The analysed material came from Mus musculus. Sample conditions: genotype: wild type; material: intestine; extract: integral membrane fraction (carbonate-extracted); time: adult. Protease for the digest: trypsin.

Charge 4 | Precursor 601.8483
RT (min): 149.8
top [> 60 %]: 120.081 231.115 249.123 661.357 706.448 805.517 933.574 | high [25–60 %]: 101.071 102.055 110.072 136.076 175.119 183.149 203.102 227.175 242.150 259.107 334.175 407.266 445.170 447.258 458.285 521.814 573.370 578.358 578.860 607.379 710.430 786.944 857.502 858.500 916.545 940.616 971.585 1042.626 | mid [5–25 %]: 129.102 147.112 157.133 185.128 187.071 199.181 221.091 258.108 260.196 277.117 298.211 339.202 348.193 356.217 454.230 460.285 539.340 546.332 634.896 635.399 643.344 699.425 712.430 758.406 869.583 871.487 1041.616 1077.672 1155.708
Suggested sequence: GALDNKNSVMAILHALELLLIR, uncertain, 60%
Neutral mass: 2403.364 Da
Fragment annotation: 110.072 immonium H | 102.055 immonium E | 242.150 b3 | 101.071 a2 | 940.616 y8 | 175.119 y1 | 539.340 y9^2+ | 869.583 y7 | 1077.672 y9